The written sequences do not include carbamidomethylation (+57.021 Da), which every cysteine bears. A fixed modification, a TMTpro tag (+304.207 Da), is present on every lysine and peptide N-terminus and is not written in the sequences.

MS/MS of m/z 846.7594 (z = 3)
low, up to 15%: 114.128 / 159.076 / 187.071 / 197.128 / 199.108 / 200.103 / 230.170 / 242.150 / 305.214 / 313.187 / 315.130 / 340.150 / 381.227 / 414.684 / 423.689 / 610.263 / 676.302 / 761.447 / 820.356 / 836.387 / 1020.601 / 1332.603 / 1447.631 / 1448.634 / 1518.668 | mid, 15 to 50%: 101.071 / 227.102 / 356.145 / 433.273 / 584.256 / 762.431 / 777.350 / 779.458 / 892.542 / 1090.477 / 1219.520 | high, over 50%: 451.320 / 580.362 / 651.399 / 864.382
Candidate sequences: {"QY[Phospho]TSPEEIDAQLQAEK": 0.99}
Mods: phosphorylation on Y2
Formula: C95[13C]14H175N22[15N]4O40P
Precursor mass error: +0.6 ppm
Matched intensity: 92%
Bonds covered: 14 of 15
Precursor neutral mass: 2537.256 Da
Order not shown by the fragments: P5-E6
Fragment matches: 451.320 y1, 580.362 y2, 651.399 y3, 779.458 y4, 892.542 y5, 1020.601 y6, 433.273 b1, 676.302 b2, 777.350 b3, 864.382 b4, 1090.477 b6, 1219.520 b7, 1332.603 b8, 1447.631 b9, 1518.668 b10, 761.447 y4-H2O, 762.431 y4-NH3, 381.227 y4-H2O^2, 836.387 a4, 159.076 int DA-CO, 187.071 int DA, 199.108 int PE-CO, 200.103 int AQ, 227.102 int PE, 242.150 int QL, 313.187 int AQL, 315.130 int DAQ, 356.145 int PEE, 584.256 int PEEID, 101.071 imm(Q), 305.214 cleaved tag, 1448.634 b9+i

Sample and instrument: The sample under study is from Homo sapiens. Sample details: material: cultured cancer cells; medium: RPMI-1640 with 10% FBS; extract: phosphotyrosine peptide immunoprecipitation then Fe-NTA enrichment. Protein digestion was performed with trypsin. The measurements used Orbitrap Exploris 480 as the mass spectrometer and HCD for fragmentation.